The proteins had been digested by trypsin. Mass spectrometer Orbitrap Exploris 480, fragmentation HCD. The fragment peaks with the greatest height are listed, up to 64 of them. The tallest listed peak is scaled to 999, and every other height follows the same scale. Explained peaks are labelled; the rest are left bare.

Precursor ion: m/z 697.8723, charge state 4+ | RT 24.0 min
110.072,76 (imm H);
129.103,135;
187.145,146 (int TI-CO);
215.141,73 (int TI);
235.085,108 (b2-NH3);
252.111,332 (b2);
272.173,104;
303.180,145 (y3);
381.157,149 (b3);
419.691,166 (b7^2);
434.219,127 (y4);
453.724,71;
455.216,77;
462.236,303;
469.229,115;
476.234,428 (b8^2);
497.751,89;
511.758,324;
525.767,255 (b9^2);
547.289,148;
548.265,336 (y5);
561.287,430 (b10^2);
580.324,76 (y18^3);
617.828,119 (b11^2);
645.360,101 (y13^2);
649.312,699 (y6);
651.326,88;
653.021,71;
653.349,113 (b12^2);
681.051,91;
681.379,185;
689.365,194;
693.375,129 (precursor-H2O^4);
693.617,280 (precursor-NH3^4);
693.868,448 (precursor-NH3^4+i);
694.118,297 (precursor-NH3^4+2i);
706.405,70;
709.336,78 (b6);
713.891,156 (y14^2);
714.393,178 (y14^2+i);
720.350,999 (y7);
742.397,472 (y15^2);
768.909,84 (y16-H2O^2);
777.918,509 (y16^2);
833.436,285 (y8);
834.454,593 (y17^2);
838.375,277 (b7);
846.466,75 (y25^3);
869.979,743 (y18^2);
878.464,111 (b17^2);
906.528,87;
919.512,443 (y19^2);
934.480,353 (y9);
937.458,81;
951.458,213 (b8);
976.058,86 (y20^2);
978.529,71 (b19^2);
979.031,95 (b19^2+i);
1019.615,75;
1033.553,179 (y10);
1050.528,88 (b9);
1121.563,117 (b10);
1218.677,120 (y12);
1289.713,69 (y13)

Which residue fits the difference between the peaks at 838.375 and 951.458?
The interval measures 113.083 and matches leucine or isoleucine (L/I), residue mass 113.084.

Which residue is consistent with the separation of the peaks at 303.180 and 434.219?
Gap: 131.039 | Match: methionine (M) | Residue mass: 131.040

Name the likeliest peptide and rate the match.
- NHEKEAEIVALAGHAGKVTIATNMAGR: 0.99

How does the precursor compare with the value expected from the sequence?
We calculate m/z 697.8685, so the error is +5.4 ppm.

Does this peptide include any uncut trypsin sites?
Yes, 2; the enzyme did not cut after K4 and K17.

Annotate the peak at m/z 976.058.
Assignment for m/z 976.058: y20^2, i.e. the last 20 residues (IVALAGHAGKVTIATNMAGR), charge 2+.

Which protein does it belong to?
Protein translocase subunit SecA (secA, A0A4P6HRF0, Solidesulfovibrio carbinolicus), residues 465 to 491.